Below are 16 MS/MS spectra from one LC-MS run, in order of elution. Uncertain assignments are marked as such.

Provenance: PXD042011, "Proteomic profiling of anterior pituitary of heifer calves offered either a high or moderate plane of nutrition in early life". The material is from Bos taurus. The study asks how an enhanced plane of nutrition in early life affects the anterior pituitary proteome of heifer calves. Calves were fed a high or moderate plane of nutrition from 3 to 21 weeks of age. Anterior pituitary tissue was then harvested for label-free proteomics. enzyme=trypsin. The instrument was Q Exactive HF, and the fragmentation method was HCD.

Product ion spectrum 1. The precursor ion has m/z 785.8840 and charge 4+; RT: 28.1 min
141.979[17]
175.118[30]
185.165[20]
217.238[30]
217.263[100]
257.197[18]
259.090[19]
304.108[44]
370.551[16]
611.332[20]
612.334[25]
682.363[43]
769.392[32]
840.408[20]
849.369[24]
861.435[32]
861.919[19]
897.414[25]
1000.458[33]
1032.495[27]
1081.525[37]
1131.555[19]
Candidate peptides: {"KKPC[+57.0215]SDTSQVEGTPSSQAAVLANGDHGIER with an M+1 precursor": "probable, 90%"}
Bonds covered: 9 of 29; Protein's organism: Bos taurus; Neutral mass: 3139.507 Da (M+1 peak)
Marked peaks:
1081.525: y(10)
861.435: y(17) 2+
769.392: y(15) 2+
175.118: y(1)
1032.495: b(9)
612.334: y(5) isotope
897.414: y(8)
611.332: y(5)
1131.555: b(10)
257.197: b(2)

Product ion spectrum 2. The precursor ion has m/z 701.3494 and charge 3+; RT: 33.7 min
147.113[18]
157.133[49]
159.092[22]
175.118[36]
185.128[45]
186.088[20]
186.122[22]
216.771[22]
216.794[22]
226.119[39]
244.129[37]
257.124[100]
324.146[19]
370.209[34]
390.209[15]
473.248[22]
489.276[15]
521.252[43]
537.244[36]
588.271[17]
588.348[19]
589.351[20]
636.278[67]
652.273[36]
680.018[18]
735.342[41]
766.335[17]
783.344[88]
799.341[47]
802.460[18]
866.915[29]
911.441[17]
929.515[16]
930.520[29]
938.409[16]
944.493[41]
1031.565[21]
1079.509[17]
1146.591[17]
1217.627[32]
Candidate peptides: {"AGQILKQTYDK[+57.0215]FDTNM[+15.9949]R": "outside chance, 25%", "AGQILK[+57.0215]QTYDKFDTNM[+15.9949]R": "outside chance, 10%"}
Same sequence; the site is what is uncertain.
Neutral mass: 2101.026 Da
Marked peaks for the leading candidate:
257.124: b(3)
799.341: y(6)
735.342: y(6)-CH4SO
175.118: y(1)
537.244: y(4)
652.273: y(5)
370.209: b(4)
866.915: y(13) 2+
473.248: y(4)-CH4SO
680.018: precursor-CH4SO 3+
588.271: y(5)-CH4SO

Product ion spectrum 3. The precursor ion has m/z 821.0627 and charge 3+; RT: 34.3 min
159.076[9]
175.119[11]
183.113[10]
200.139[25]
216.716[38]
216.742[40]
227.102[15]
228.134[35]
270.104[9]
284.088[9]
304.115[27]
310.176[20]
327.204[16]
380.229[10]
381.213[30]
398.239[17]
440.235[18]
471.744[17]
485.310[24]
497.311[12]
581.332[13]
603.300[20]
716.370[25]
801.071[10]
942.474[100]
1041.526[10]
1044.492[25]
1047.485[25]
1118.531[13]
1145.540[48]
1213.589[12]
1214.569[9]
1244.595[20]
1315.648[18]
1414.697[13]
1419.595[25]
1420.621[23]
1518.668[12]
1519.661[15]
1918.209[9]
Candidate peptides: {"IRTTEDTTEAEGDVPELYHQR with an M+1 precursor": "probable, 90%"}
Bonds covered: 8 of 20; Protein's organism: Bos taurus; Neutral mass: 2460.166 Da (M+1 peak)
Marked peaks:
942.474: y(7)
228.134: b(4)-NH3 2+
716.370: b(6)
1047.485: b(9)
603.300: y(4)
440.235: y(3)
471.744: y(7) 2+
1519.661: b(14) isotope
1118.531: b(10)
1213.589: y(10)
1518.668: b(14)
175.119: y(1)

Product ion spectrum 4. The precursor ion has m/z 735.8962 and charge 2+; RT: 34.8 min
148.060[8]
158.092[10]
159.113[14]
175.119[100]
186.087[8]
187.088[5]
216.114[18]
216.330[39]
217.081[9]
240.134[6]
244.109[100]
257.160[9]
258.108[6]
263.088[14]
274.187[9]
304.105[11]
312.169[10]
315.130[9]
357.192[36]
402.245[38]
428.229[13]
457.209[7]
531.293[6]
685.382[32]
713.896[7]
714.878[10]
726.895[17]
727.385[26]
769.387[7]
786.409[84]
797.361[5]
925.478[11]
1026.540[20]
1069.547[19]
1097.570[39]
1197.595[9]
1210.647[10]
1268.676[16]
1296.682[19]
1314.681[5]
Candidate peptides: {"GWIATRPASEQVR": "secure, 99%"}
Mass error: +2.7 ppm; Bonds covered: 8 of 12; Protein's organism: Bos taurus; Neutral mass: 1469.778 Da; Peptide ends: one end was not made by the enzyme
Marked peaks:
244.109: b(2)
175.119: y(1)
786.409: y(7)
1097.570: y(10)-NH3
402.245: y(3)
357.192: b(3)
685.382: b(6)
727.385: precursor-NH3 2+
1026.540: y(9)-NH3
1069.547: b(10)
1296.682: b(12)
216.114: a(2)
726.895: precursor-H2O 2+
1268.676: a(12)
428.229: b(4)
925.478: y(8)-NH3
158.092: y(1)-NH3
1210.647: y(11)-NH3
257.160: y(2)-NH3
217.081: int(SE)
1197.595: b(11)
274.187: y(2)
769.387: y(7)-NH3
258.108: int(EQ)
531.293: y(4)

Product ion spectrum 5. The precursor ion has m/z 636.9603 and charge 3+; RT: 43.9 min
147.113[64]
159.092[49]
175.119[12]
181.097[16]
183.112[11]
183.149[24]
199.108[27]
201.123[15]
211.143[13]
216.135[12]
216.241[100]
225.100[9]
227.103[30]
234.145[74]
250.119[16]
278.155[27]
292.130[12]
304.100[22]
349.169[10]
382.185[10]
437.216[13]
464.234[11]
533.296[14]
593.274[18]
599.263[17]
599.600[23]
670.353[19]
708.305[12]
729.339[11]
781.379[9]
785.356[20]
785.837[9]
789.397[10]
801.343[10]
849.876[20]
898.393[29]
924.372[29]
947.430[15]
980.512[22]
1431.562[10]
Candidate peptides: {"LPESSRDSLSEDEWMK": "secure, 99%"}
Mass error: +1.0 ppm; Bonds covered: 10 of 15; Protein's organism: Bos taurus; Neutral mass: 1907.859 Da; Peptide ends: one end was not made by the enzyme
Marked peaks:
147.113: y(1)
159.092: imm. W
924.372: y(7)
898.393: y(15) 2+
278.155: y(2)
183.149: a(2)
599.600: y(15) 3+ isotope
785.356: y(13) 2+
849.876: y(14) 2+
670.353: b(6)
593.274: y(4)
599.263: y(15) 3+
211.143: b(2)
708.305: y(5)
464.234: y(3)

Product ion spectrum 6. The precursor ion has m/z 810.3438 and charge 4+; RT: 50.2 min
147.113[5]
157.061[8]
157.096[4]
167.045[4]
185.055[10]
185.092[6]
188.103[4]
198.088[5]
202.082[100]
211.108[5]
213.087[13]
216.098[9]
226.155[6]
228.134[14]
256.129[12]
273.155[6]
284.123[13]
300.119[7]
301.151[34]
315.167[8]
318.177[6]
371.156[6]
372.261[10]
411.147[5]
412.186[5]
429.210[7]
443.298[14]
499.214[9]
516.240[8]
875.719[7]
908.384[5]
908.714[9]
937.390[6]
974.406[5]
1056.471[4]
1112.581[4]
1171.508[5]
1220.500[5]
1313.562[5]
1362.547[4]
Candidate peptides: {"SNVQSPDATEEDFTSHIES[+79.9663]EEMHDAPKK": "uncertain, 55%", "SNVQSPDATEEDFTS[+79.9663]HIESEEMHDAPKK": "outside chance, 20%", "SNVQSPDATEEDFT[+79.9663]SHIESEEMHDAPKK": "outside chance, 10%"}
Same sequence; the site is what is uncertain.
Neutral mass: 3237.346 Da
Marked peaks for the leading candidate:
202.082: b(2)
301.151: b(3)
443.298: y(4)
228.134: int(VQ)
284.123: b(3)-NH3
213.087: int(PD)
372.261: y(3)
185.055: b(2)-NH3
908.714: y(23) 3+ isotope
216.098: int(QS)
499.214: b(5)-NH3
516.240: b(5)
315.167: int(VQS)
300.119: int(SPD)
429.210: b(4)
185.092: int(SP)
273.155: a(3)
371.156: int(SPDA)
226.155: int(PK)
937.390: y(24) 3+
147.113: y(1)
1171.508: y(20)-H3PO4 2+
908.384: y(23) 3+
412.186: b(4)-NH3
1220.500: y(20) 2+
198.088: int(QS-H2O)
1362.547: y(11)-H2O
188.103: int(QS-CO)
1056.471: y(18)-H3PO4 2+
157.096: int(SP-CO)

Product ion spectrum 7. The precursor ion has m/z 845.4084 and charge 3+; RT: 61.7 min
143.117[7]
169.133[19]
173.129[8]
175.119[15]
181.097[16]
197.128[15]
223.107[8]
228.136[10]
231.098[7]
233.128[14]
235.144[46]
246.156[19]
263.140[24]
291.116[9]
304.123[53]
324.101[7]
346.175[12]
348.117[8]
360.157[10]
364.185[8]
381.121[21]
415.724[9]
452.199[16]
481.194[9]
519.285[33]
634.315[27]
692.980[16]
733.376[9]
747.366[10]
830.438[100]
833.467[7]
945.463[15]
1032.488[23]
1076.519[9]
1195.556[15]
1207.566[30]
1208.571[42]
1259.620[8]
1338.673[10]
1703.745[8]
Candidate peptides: {"VYTVEKIDNFEYSDPVDGSISR with an M+1 precursor": "secure, 99%"}
Bonds covered: 11 of 21; Protein's organism: Bos taurus; Neutral mass: 2533.203 Da (M+1 peak)
Marked peaks:
830.438: y(8)
235.144: a(2)
1208.571: y(21)-H2O 2+
519.285: y(5)
634.315: y(6)
263.140: b(2)
1032.488: y(10)
169.133: int(PV-CO)
197.128: int(PV)
1195.556: y(11)
175.119: y(1)
945.463: y(9)
346.175: b(3)-H2O
1338.673: b(11)
415.724: y(8) 2+
733.376: y(7)
1076.519: y(19)-H2O 2+
364.185: b(3)
833.467: b(7)

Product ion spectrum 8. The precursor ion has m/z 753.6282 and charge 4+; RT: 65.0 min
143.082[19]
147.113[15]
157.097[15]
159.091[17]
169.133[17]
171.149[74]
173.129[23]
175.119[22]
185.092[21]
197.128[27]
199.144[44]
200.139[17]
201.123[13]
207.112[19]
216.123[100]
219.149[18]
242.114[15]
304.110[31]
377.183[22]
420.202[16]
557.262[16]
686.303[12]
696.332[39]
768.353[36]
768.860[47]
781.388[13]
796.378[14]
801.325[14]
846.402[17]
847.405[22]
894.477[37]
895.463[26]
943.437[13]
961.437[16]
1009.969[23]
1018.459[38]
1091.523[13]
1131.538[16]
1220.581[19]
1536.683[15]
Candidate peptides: {"VVTSEQHIPVSANLPSGYLGFQEHGMGR with an M+1 precursor": "probable, 90%"}
Bonds covered: 11 of 27; Protein's organism: Bos taurus; Neutral mass: 3010.484 Da (M+1 peak)
Marked peaks:
171.149: a(2)
768.860: y(14) 2+ isotope
199.144: b(2)
1018.459: y(9)
894.477: b(8)
768.353: y(14) 2+
175.119: y(1)
420.202: y(4)
1131.538: y(10)
557.262: y(5)
961.437: y(8)
242.114: int(PSG)
781.388: b(7)
686.303: y(6)

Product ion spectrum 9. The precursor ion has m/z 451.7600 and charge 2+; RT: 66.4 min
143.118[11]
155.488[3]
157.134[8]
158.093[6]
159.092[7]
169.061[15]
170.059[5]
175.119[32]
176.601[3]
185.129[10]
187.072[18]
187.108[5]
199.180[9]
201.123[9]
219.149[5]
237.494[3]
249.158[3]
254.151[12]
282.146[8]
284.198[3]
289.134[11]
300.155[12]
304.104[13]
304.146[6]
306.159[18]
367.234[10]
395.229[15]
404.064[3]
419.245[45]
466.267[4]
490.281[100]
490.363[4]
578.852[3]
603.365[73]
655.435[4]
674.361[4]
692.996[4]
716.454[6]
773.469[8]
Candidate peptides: {"EGILALMR": "secure, 99%"}
Mass error: -0.1 ppm; Bonds covered: 7 of 7; Neutral mass: 901.505 Da; Peptide ends: one end was not made by the enzyme
Marked peaks:
490.281: y(4)
603.365: y(5)
419.245: y(3)
175.119: y(1)
187.072: b(2)
306.159: y(2)
169.061: b(2)-H2O
395.229: b(4)-H2O
300.155: b(3)
289.134: y(2)-NH3
185.129: int(LA)
157.134: int(LA-CO)
773.469: y(7)
282.146: b(3)-H2O
716.454: y(6)
158.093: y(1)-NH3
466.267: b(5)-H2O
284.198: int(GIL)

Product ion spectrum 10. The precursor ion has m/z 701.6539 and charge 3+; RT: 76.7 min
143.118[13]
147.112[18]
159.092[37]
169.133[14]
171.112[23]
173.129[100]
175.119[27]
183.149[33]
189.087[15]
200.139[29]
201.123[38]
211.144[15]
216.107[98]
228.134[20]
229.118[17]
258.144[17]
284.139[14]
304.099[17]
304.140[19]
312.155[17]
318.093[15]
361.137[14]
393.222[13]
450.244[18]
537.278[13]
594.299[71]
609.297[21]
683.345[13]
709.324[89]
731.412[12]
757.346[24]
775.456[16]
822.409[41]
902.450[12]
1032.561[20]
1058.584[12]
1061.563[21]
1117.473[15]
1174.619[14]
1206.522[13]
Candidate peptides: {"STGDPWLTDGSYLDGSGFAR with an M+1 precursor": "secure, 99%"}
Bonds covered: 11 of 19; Protein's organism: Bos taurus; Neutral mass: 2101.940 Da (M+1 peak)
Marked peaks:
709.324: y(7)
594.299: y(6)
822.409: y(8)
159.092: imm. W
175.119: y(1)
757.346: b(7)
450.244: y(4)
1117.473: b(11)
189.087: b(2)
361.137: b(4)
537.278: y(5)
393.222: y(3)

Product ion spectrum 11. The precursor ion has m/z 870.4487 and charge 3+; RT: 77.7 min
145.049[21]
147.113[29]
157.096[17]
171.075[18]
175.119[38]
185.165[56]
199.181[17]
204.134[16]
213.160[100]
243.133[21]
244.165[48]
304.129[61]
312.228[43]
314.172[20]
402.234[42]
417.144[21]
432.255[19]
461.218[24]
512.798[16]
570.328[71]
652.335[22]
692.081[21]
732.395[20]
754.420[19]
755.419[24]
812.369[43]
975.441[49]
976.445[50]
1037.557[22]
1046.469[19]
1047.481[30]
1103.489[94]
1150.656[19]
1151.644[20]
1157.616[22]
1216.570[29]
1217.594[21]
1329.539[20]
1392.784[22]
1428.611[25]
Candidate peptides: {"VLREQQPSVLLELGAYC[+57.0215]GYSAVR with an M+1 precursor": "probable, 85%"}
Bonds covered: 11 of 22; Protein's organism: Bos taurus; Neutral mass: 2608.324 Da (M+1 peak)
Marked peaks:
213.160: b(2)
1103.489: y(10)
185.165: a(2)
976.445: y(8) isotope
975.441: y(8)
812.369: y(7)
175.119: y(1)
1047.481: y(9) isotope
1216.570: y(11)
755.419: b(6) isotope
652.335: y(6)
1392.784: b(12)
243.133: int(LE)
432.255: y(4)
754.420: b(6)
1150.656: b(10)
1046.469: y(9)

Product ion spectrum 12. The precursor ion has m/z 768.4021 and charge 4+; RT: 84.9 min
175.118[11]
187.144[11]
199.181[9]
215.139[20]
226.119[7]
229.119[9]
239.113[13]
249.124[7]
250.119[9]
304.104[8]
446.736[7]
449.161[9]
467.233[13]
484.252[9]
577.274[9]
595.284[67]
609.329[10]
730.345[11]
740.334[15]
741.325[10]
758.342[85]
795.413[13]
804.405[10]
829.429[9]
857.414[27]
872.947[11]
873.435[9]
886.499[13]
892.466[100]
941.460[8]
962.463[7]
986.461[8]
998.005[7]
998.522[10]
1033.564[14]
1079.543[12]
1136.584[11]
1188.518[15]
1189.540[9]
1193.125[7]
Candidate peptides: {"ELEQNANHPHRLEIQNIFQEAQALVK with an M+1 precursor": "uncertain, 60%"}
Neutral mass: 3069.579 Da (M+1 peak)
Marked peaks:
215.139: a(2)
1033.564: y(9)
886.499: y(8)
1193.125: y(20) 2+
962.463: b(16) 2+

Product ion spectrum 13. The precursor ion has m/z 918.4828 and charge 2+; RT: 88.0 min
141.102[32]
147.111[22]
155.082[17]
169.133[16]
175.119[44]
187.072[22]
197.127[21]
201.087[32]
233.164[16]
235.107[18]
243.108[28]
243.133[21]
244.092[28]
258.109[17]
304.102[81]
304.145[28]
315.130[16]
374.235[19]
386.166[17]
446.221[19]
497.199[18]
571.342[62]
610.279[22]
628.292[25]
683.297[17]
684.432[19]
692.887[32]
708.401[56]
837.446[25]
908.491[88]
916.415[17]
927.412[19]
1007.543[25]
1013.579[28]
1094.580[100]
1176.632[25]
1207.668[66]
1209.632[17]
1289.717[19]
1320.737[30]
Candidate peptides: {"EAADQLLSVAEGSYLIR with an M+1 precursor": "secure, 99%"}
Bonds covered: 9 of 16; Protein's organism: Bos taurus; Neutral mass: 1834.951 Da (M+1 peak)
Marked peaks:
1094.580: y(10)
908.491: y(8)
1207.668: y(11)
708.401: y(6)
175.119: y(1)
201.087: b(2)
1320.737: y(12)
244.092: int(DQ)
837.446: y(7)
1007.543: y(9)
628.292: b(6)
610.279: b(6)-H2O
187.072: int(AD)
497.199: b(5)-H2O
386.166: int(AADQ)
258.109: int(AAD)
315.130: int(ADQ)

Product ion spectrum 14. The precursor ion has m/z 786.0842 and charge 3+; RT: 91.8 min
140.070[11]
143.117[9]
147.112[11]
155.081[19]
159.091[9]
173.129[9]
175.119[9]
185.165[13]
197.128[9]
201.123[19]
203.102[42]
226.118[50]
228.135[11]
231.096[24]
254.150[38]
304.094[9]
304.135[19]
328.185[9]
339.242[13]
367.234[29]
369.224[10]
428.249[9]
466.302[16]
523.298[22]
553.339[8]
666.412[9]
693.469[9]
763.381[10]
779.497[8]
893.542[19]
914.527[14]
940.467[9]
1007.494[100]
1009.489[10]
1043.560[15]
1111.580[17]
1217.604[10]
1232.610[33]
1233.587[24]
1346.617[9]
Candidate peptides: {"TEPGVLVSLLNPQPFSGHFSTK with an M+1 precursor": "uncertain, 60%"}
Neutral mass: 2355.231 Da (M+1 peak)
Marked peaks:
1007.494: y(9)
203.102: a(2)
254.150: int(PGV)
1232.610: y(11)
367.234: int(PGVL)
231.096: b(2)
466.302: int(PGVLV)
147.112: y(1)
763.381: y(7)
428.249: int(SLLN)
553.339: int(PGVLVS)

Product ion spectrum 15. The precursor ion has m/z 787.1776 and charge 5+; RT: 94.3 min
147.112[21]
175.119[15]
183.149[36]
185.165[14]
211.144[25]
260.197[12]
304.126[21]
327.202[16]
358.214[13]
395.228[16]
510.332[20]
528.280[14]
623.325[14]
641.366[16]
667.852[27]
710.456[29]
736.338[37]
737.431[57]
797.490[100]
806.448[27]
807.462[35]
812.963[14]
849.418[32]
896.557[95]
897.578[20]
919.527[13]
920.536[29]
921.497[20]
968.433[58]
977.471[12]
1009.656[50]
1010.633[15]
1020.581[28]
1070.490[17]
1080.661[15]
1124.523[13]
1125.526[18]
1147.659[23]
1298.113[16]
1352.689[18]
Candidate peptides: {"AHNQDLGLAGSC[+57.0215]LPIFSTLPFAYC[+57.0215]NIHQVC[+57.0215]HYAR with an M+1 precursor": "uncertain, 60%"}
Neutral mass: 3930.852 Da (M+1 peak)
Marked peaks:
968.433: y(15) 2+
736.338: b(7)
849.418: b(8)
1070.490: y(8)
175.119: y(1)
977.471: b(10)

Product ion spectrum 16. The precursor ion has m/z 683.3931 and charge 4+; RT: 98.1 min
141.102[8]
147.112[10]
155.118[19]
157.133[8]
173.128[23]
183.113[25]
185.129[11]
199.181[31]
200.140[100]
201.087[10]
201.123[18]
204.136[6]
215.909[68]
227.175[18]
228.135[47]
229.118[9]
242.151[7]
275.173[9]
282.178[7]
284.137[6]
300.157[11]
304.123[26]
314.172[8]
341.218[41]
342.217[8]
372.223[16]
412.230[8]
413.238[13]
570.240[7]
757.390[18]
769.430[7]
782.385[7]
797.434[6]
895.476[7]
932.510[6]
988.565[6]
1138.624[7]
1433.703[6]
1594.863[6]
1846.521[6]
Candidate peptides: {"NLLLAEVINVIKREDLLNNAAHAGK with an M+2 precursor": "favoured, 80%", "NLLLAEVIN[+0.9840]VIKREDLLNNAAHAGK with an M+1 precursor": "outside chance, 10%"}
The extra dalton could be deamidation or an isotope peak.
Protein's organism: Bos taurus; Neutral mass: 2729.543 Da (M+2 peak)
Marked peaks for the leading candidate:
200.140: a(2)
228.135: b(2)
341.218: b(3)
413.238: int(LAEV)
300.157: int(AEV)
147.112: y(1)
275.173: y(3)
412.230: y(4)
314.172: int(LAE)
895.476: y(9)
782.385: y(8)
204.136: y(2)
988.565: y(18) 2+